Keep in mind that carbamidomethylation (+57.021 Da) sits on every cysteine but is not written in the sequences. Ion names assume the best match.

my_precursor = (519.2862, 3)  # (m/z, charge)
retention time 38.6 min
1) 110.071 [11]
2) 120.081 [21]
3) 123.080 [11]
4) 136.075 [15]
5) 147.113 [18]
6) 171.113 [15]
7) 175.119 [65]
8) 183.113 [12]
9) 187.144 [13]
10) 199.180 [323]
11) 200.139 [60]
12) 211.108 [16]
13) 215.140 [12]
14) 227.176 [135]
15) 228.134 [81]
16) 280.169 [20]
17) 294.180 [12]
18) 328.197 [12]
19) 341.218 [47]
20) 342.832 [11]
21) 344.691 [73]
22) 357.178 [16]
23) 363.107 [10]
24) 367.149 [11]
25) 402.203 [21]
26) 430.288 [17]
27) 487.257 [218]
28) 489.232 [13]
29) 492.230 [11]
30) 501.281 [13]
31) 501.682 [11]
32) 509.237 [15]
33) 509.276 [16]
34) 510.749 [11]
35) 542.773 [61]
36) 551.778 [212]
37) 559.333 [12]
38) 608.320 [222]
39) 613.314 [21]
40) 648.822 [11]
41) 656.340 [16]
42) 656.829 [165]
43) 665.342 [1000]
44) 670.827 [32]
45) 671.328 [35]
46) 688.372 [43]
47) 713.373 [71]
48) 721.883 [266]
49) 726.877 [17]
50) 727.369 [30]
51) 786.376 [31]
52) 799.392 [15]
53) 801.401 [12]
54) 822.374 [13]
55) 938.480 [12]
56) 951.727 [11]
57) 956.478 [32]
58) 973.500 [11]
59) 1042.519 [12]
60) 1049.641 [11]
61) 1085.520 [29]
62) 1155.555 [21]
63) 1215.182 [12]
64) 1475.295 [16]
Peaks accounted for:
| m/z | ion |
|---|---|
| 175.119 | y1 +R |
| 430.288 | y3 +VR |
| 559.333 | y4 +E |
| 280.169 | y4++ |
| 688.372 | y5 +E |
| 344.691 | y5++ |
| 402.203 | y6++ +D |
| 973.500 | y8 +GL |
| 487.257 | y8++ |
| 551.778 | y9++ +E |
| 608.320 | y10++ +L |
| 665.342 | y11++ +N |
| 721.883 | y12++ +L |
| 227.176 | b2 +LL |
| 341.218 | b3 +N |
| 786.376 | y6-NH3 |
| 956.478 | y8-NH3 |
| 1085.520 | y9-NH3 |
| 542.773 | y9-H2O++ |
| 656.340 | y11-H2O++ |
| 656.829 | y11-NH3++ |
| 713.373 | y12-NH3++ |
| 199.180 | a2 |
| 171.113 | internal GL |
| 200.139 | internal LN-CO |
| 228.134 | internal LN |
| 357.178 | internal NLE |
ID: LLNLEGLDEEVRR (confident, 99%)
Elemental formula: C66H114N20O23; Mass error: +0.1 ppm; Explained intensity: 85%; Species: Prevotella intermedia

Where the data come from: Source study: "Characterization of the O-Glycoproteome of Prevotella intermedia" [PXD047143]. Organism of origin: Prevotella intermedia ATCC 25611 = DSM 20706. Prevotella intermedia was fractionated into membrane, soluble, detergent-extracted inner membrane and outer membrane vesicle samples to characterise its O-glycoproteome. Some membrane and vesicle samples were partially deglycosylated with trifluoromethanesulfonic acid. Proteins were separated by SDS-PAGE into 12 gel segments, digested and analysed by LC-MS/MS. Conditions of this sample: strain: ATCC 25611. Peptides were produced with trypsin as the protease. Instrument for these spectra: Orbitrap Fusion Lumos.